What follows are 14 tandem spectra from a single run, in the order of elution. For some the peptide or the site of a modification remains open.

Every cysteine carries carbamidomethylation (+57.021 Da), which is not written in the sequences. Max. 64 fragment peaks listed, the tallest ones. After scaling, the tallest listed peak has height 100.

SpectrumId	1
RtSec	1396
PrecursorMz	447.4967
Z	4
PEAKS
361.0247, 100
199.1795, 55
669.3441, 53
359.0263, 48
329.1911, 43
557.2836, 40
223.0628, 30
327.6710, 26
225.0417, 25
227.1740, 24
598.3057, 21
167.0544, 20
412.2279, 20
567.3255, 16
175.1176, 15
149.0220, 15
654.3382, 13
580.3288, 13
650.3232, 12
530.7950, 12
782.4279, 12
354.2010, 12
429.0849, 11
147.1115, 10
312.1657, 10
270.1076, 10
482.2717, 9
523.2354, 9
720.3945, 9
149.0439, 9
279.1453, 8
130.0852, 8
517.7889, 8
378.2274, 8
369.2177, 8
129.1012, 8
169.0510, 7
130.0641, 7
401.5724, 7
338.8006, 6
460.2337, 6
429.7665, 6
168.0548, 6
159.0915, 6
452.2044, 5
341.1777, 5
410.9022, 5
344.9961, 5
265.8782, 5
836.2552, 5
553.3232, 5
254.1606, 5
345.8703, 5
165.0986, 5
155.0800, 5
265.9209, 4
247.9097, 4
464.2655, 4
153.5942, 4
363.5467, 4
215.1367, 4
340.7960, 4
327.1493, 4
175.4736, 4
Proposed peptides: {"RPKPSKPGDVAPPMPGR": "90%"}
Modified residues: none
Matched intensity: 24%
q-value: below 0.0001
Protein match: Pyruvate carboxylase subunit B (pycB, A0A0K2G978)
Interpreted peaks: y3^2 at 165.0986 | y1 at 175.1176 | b2 at 254.1606 | internal PGD at 270.1076 | y5^2 at 279.1453 | y3-NH3 at 312.1657 | y6^2 at 327.6710 | y3 at 329.1911 | b12^3 at 410.9022 | y4 at 460.2337 | b9^2 at 482.2717 | y5 at 557.2836 | b11^2 at 567.3255 | y6 at 654.3382

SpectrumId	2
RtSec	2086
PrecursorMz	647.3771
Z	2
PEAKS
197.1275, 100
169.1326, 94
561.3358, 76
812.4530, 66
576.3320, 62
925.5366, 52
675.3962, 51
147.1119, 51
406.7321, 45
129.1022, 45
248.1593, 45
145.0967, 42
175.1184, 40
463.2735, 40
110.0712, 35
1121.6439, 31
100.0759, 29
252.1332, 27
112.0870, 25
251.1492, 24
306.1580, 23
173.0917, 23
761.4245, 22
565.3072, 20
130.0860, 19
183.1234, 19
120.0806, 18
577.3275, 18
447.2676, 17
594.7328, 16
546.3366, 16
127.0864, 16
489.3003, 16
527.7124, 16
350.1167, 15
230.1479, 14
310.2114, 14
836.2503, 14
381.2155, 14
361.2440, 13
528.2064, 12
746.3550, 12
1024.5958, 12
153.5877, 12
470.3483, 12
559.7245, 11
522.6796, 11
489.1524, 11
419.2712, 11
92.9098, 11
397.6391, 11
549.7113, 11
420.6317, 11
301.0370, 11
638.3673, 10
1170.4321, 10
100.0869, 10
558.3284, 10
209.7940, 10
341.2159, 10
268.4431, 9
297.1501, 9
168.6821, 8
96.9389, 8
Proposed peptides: {"ATPVLHVSQLTK": "99%"}
Modified residues: none
Matched intensity: 68%
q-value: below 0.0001
Protein match: ABC-type transport system, ATP-binding component (NITMOv2_3673, A0A0K2GGH9)
Interpreted peaks: immonium H at 110.0712 | y1-H2O at 129.1022 | y1-NH3 at 130.0860 | a2 at 145.0967 | y1 at 147.1119 | internal PV-CO at 169.1326 | b2 at 173.0917 | internal PV at 197.1275 | y2-H2O at 230.1479 | y2 at 248.1593 | internal LH at 251.1492 | b3-H2O at 252.1332 | internal PVL at 310.2114 | y3 at 361.2440 | y7^2 at 406.7321 | internal PVLH at 447.2676 | y8^2 at 463.2735 | y4 at 489.3003 | internal PVLHV at 546.3366 | y5-H2O at 558.3284 | y10^2 at 561.3358 | b11-H2O^2 at 565.3072 | y5 at 576.3320 | parent-H2O^2 at 638.3673 | y6 at 675.3962 | y7 at 812.4530 | y8 at 925.5366 | y9 at 1024.5958 | y10 at 1121.6439

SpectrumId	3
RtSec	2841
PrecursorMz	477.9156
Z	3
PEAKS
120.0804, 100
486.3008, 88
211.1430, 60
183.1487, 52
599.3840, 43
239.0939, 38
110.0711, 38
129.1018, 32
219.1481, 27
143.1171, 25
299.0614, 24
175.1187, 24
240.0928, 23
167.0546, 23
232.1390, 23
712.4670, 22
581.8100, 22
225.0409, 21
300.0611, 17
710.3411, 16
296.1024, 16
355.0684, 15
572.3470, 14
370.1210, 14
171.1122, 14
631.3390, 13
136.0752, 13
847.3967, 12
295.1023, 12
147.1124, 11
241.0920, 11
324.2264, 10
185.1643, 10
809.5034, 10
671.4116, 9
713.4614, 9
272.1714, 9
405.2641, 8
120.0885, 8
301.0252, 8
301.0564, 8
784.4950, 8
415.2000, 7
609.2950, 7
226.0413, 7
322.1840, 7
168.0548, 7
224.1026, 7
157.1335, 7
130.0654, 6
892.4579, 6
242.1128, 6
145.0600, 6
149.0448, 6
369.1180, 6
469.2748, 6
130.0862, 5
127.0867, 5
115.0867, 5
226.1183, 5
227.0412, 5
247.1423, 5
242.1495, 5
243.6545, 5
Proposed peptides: {"FVAGPIHTYVDGR": "99%"}
Modified residues: none
Matched intensity: 25%
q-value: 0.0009
Protein match: Deoxyribodipyrimidine photo-lyase (phrA, A0A0K2G6U9)
Interpreted peaks: immonium H at 110.0711 | immonium F at 120.0804 | immonium Y at 136.0752 | y1 at 175.1187 | a2 at 219.1481 | internal AGP at 226.1183 | y2 at 232.1390 | b2 at 247.1423 | y7-H2O^2 at 415.2000 | y5 at 609.2950 | y6 at 710.3411 | y7 at 847.3967
Likely co-fragmented peptide: GSPLLPLTR [z=2] - b2 at 145.0600 | b3 at 242.1128 | y4 at 486.3008 | y5 at 599.3840 | y6 at 712.4670

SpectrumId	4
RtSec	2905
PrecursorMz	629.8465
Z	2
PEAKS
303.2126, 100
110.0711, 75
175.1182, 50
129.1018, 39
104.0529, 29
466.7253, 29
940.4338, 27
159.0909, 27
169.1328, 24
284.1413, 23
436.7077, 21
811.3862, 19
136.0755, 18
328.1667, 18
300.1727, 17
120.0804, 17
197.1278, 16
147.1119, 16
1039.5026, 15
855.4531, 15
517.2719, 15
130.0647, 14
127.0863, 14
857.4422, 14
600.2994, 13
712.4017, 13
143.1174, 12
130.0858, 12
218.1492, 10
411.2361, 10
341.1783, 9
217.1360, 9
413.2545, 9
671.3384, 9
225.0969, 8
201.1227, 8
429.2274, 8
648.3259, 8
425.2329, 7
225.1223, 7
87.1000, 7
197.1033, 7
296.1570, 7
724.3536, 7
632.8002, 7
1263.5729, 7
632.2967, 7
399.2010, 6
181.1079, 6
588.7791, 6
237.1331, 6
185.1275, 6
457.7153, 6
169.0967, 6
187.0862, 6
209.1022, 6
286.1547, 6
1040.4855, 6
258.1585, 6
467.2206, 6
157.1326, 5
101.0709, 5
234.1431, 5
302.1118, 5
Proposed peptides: unknown

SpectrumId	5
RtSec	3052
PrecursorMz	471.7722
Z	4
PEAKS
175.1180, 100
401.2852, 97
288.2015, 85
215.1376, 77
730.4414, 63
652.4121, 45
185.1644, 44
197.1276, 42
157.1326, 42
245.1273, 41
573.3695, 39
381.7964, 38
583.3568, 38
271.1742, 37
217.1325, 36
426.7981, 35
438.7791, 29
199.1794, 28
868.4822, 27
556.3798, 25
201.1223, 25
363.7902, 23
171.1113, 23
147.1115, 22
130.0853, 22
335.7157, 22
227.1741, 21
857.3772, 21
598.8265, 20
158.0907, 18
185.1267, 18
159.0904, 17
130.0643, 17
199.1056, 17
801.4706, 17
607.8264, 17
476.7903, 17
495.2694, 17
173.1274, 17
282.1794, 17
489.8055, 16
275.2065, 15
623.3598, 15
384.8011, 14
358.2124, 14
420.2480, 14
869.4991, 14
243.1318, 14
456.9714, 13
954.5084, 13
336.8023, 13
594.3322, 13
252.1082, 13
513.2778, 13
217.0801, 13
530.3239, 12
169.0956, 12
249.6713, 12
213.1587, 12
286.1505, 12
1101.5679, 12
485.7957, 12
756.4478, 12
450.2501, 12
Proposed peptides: {"EINRKPFISEPTALIR": "90%"}
Modified residues: none
Matched intensity: 39%
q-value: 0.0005
Protein match: Homoserine dehydrogenase (hom, A0A0K2GJN8)
Interpreted peaks: y1-NH3 at 158.0907 | y1 at 175.1180 | a2 at 215.1376 | b2 at 243.1318 | y2-NH3 at 271.1742 | y2 at 288.2015 | y6^2 at 335.7157 | internal PFI at 358.2124 | y3 at 401.2852 | b13^3 at 495.2694 | b4 at 513.2778 | y5 at 573.3695 | b10-H2O^2 at 598.8265 | b10^2 at 607.8264 | b5-H2O at 623.3598 | y6-H2O at 652.4121 | y15-NH3^2 at 869.4991

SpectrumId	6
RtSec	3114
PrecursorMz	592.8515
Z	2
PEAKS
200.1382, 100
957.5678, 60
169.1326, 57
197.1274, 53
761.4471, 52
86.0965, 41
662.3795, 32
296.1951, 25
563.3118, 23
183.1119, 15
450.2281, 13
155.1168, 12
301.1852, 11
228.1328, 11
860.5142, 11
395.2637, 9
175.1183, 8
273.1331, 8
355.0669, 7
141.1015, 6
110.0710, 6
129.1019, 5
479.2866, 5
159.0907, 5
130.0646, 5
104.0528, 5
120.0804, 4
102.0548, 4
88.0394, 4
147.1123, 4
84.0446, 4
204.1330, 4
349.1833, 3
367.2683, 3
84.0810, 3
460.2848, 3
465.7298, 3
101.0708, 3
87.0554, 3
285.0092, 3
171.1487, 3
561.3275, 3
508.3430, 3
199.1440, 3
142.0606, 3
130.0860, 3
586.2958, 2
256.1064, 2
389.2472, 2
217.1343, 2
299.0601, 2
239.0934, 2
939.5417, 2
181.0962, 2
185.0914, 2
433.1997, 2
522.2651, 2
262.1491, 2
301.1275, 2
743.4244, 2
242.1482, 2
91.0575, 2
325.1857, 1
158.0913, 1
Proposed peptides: {"NIPVVVLTSSR": "99%"}
Modified residues: none
Matched intensity: 76%
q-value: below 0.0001
Protein match: Response regulator receiver protein (NITMOv2_2679, A0A0K2GDQ9)
Interpreted peaks: immonium L/I at 86.0965 | a1 at 87.0554 | y1-NH3 at 158.0913 | internal PV-CO at 169.1326 | internal VV-CO at 171.1487 | y1 at 175.1183 | internal PV at 197.1274 | internal VV at 199.1440 | a2 at 200.1382 | b2 at 228.1328 | y2 at 262.1491 | internal PVV at 296.1951 | b3 at 325.1857 | y3 at 349.1833 | internal PVVV at 395.2637 | y4-NH3 at 433.1997 | y4 at 450.2281 | y9^2 at 479.2866 | internal PVVVL at 508.3430 | y5 at 563.3118 | y6 at 662.3795 | y7 at 761.4471 | y8 at 860.5142 | y9 at 957.5678

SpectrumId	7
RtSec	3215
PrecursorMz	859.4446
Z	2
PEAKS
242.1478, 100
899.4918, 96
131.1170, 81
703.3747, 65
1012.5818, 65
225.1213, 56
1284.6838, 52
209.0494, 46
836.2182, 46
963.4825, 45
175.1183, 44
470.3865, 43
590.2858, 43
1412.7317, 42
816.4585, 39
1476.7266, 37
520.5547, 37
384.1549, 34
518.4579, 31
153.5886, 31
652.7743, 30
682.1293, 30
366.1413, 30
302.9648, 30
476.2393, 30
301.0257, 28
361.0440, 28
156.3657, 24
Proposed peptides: {"LQQGSQLM(+15.99)ILNATER": "99%"}
Modified residues: oxidation on M8
Matched intensity: 51%
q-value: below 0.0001
Protein match: Lipoprotein (NITMOv2_2123, A0A0K2GC59)
Interpreted peaks: y1 at 175.1183 | b2-NH3 at 225.1213 | b2 at 242.1478 | y4 at 476.2393 | y5 at 590.2858 | y6 at 703.3747 | y7 at 816.4585 | y8-CH4SO at 899.4918 | y8 at 963.4825 | y12-CH4SO at 1284.6838 | y13-CH4SO at 1412.7317 | y13 at 1476.7266

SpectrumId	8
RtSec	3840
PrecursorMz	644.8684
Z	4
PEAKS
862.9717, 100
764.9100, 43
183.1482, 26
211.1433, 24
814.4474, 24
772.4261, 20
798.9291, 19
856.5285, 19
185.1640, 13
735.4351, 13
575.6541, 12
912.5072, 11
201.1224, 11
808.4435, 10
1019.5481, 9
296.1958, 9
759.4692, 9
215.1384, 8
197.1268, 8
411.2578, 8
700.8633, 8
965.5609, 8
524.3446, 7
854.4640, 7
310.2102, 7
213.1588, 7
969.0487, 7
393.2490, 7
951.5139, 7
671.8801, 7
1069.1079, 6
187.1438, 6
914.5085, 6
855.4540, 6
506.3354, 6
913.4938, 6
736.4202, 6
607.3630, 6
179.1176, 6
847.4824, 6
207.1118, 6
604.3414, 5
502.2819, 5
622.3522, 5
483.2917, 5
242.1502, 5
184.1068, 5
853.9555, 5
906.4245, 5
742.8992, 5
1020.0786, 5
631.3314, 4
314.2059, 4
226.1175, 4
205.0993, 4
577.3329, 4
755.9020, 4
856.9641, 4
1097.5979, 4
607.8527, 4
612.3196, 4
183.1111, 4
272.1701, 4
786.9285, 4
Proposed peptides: {"AGTPIVTLVPVGEEVPQRRPGYLK": "90%"}
Modified residues: none
Matched intensity: 45%
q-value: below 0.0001
Protein match: Prevent-host-death family protein (NITMOv2_2773, A0A0K2GEZ0)
Interpreted peaks: internal VPV at 296.1958 | internal PIV at 310.2102 | internal IVT at 314.2059 | internal TPIV at 411.2578 | internal PIVTL at 524.3446 | y15^3 at 575.6541 | y5 at 577.3329 | y10^2 at 607.3630 | b7-H2O at 622.3522 | y11^2 at 671.8801 | b8-H2O at 735.4351 | y13-H2O^2 at 755.9020 | y13^2 at 764.9100 | y14^2 at 814.4474 | y15-NH3^2 at 854.4640 | y15^2 at 862.9717 | y16^2 at 912.5072 | y17^2 at 969.0487 | y19^2 at 1069.1079

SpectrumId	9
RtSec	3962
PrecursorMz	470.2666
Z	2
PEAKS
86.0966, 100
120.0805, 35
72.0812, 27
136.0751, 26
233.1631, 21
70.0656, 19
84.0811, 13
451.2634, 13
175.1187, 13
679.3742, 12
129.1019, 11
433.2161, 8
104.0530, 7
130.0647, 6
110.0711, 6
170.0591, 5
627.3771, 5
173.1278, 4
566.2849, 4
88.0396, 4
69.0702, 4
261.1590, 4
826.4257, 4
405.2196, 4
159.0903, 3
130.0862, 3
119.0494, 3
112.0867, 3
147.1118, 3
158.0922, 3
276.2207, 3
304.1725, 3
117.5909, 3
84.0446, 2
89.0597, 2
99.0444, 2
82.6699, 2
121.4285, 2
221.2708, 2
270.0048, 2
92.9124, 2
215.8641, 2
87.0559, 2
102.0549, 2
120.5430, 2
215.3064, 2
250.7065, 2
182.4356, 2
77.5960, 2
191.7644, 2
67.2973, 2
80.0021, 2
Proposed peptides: {"IFIDYLR": "98%"}
Modified residues: none
Matched intensity: 56%
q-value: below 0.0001
Protein match: DNA ligase (ATP) (ykoU, A0A0K2GDN5)
Interpreted peaks: immonium L/I at 86.0966 | immonium D at 88.0396 | immonium R-NH3 at 112.0867 | immonium F at 120.0805 | immonium Y at 136.0751 | y1-NH3 at 158.0922 | y1 at 175.1187 | a2 at 233.1631 | b2 at 261.1590 | y3 at 451.2634 | y4 at 566.2849 | y5 at 679.3742

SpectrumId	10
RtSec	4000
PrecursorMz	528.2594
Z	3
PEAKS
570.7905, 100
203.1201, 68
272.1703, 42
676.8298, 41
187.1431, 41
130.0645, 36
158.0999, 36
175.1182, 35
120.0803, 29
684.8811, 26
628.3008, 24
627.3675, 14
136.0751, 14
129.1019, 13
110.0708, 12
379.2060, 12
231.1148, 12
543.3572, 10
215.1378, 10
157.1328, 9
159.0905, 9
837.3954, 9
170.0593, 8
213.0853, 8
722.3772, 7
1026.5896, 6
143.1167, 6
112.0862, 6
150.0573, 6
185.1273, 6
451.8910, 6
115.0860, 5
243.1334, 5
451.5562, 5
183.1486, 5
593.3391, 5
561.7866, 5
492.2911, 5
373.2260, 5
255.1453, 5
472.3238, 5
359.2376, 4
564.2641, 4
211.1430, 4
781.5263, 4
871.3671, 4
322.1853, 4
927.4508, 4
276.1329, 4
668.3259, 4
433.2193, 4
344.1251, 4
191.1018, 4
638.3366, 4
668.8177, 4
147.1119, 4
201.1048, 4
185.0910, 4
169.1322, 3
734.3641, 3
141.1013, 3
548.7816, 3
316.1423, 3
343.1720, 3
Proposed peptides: {"MVPDFRDETIGFR": "99%"}
Modified residues: none
Matched intensity: 53%
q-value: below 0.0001
Protein match: Sulfatase-modifying factor enzyme-like domain-containing protein (NITMOv2_3646, A0A0K2GGF1)
Interpreted peaks: immonium R-NH3 at 112.0862 | immonium F at 120.0803 | y1 at 175.1182 | internal PD-CO at 185.0910 | internal TI-CO at 187.1431 | a2 at 203.1201 | internal PD at 213.0853 | internal TI at 215.1378 | b2 at 231.1148 | y2 at 322.1853 | y3 at 379.2060 | y11^3 at 451.5562 | y11^3 13C at 451.8910 | y4 at 492.2911 | y9-H2O^2 at 561.7866 | y9^2 at 570.7905 | y5 at 593.3391 | y10^2 at 628.3008 | y11^2 at 676.8298 | y6 at 722.3772

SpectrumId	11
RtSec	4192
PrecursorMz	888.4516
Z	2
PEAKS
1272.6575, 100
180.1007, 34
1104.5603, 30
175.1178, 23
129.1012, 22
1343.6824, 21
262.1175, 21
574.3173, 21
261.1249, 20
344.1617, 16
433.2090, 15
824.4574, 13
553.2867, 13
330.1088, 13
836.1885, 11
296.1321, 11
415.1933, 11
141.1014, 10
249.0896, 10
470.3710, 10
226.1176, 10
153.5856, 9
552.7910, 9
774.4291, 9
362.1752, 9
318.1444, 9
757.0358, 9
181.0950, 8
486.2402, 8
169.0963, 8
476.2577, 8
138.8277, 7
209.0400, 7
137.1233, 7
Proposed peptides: {"LM(+15.99)TAAPAPGFAESDLLR": "90%"}
Modified residues: oxidation on M2
Matched intensity: 56%
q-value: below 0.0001
Protein match: P-type copper-exporting ATPase (actP, A0A0K2GE73)
Interpreted peaks: internal AP-CO at 141.1014 | internal AP at 169.0963 | y1 at 175.1178 | internal APG at 226.1176 | internal M(+15.99)T at 249.0896 | b2 at 261.1249 | b3-H2O at 344.1617 | b3 at 362.1752 | b4-H2O at 415.1933 | b4 at 433.2090 | b5-H2O at 486.2402 | y10^2 at 552.7910 | y10 at 1104.5603 | y12 at 1272.6575 | y13 at 1343.6824

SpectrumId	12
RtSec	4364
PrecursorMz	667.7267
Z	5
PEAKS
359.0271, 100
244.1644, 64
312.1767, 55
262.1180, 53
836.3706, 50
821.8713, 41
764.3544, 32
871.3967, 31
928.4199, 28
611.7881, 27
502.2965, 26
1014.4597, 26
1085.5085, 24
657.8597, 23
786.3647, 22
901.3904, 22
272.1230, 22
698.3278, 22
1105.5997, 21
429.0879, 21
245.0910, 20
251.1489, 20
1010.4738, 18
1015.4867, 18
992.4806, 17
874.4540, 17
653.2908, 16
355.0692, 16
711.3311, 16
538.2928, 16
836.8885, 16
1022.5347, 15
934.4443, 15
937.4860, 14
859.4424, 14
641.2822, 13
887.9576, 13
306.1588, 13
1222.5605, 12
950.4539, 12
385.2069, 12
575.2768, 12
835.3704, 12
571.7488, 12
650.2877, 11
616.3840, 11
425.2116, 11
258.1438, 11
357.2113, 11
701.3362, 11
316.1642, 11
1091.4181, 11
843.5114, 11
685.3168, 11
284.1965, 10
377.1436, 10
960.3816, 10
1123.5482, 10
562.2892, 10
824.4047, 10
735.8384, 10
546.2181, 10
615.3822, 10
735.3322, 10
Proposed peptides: {"MAMGHYLDGDVTAVVGTHTHVQTADEQILPK": "60%"}
Interpreted peaks: y2 at 244.1644 | b10^2 at 546.2181 | y15^2 at 859.4424 | y16^2 at 887.9576 | b18^2 at 928.4199 | y17^2 at 937.4860 | y19^2 at 1022.5347 | b10 at 1091.4181

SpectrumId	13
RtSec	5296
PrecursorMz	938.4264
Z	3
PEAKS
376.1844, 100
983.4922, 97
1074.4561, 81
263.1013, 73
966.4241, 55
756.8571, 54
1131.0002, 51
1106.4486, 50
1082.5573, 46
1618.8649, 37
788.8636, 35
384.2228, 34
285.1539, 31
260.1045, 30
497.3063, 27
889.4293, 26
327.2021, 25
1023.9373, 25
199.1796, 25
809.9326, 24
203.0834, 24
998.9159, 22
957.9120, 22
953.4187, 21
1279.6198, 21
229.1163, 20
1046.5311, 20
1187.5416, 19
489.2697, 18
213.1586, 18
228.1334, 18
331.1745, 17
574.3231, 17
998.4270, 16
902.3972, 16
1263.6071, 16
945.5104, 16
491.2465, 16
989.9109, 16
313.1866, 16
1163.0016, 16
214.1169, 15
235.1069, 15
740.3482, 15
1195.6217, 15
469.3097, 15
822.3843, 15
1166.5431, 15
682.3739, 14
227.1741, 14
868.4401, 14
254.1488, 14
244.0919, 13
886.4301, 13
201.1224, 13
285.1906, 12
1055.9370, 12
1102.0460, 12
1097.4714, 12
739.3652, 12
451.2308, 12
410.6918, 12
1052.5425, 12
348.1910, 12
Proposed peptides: {"FDLLITDQCMPGM(+15.99)GGDLLAEECRR": "90%"}
Modified residues: oxidation on M13
Matched intensity: 43%
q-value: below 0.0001
Protein match: histidine kinase (NITMOv2_0173, A0A0K2G6N9)
Interpreted peaks: a2 at 235.1069 | b2 at 263.1013 | a3 at 348.1910 | b3 at 376.1844 | y6^2 at 410.6918 | b4 at 489.2697 | y3 at 491.2465 | y13^2 at 740.3482 | y14-CH4SO^2 at 756.8571 | y14^2 at 788.8636 | y17-CH4SO^2 at 966.4241 | y17-NH3^2 at 989.9109 | y17^2 at 998.4270 | y18-CH4SO^2 at 1023.9373 | y8 at 1046.5311 | y18^2 at 1055.9370 | y19-CH4SO^2 at 1074.4561 | y19-H2O^2 at 1097.4714 | y19^2 at 1106.4486 | y20-CH4SO^2 at 1131.0002 | y20^2 at 1163.0016

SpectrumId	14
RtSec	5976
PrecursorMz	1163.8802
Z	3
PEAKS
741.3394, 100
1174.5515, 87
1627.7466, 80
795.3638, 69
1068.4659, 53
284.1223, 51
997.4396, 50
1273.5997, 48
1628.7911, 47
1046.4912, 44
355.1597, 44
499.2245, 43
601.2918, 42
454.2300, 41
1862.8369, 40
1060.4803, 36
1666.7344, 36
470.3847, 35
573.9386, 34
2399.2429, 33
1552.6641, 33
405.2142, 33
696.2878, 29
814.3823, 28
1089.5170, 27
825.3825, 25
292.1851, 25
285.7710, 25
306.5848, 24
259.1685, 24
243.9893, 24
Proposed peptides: {"HVSEQDVMAALDNAAGGPVPEGAVGAGTGMVSYGFK": "90%"}
Modified residues: none
Matched intensity: 67%
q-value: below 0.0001
Protein match: Peptidase S58 (dmpA, A0A0K2G6X3)
Interpreted peaks: internal PEG at 284.1223 | internal PEGA at 355.1597 | b9^2 at 499.2245 | y5 at 601.2918 | b6 at 696.2878 | b14^2 at 741.3394 | b7 at 795.3638 | y17^2 at 814.3823 | b9 at 997.4396 | y10 at 1046.4912 | b10 at 1068.4659 | y12 at 1174.5515 | y13 at 1273.5997 | b15 at 1552.6641 | y17 at 1627.7466 | b17 at 1666.7344 | b19 at 1862.8369

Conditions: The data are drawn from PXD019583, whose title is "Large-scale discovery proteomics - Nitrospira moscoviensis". Organism(s): Nitrospira moscoviensis. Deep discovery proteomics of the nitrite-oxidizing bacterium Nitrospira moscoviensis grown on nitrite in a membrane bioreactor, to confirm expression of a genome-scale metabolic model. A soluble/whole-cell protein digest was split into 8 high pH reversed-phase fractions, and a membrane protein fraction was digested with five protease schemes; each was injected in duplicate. Peptides were produced with trypsin as the protease. Analysis was carried out on Q Exactive.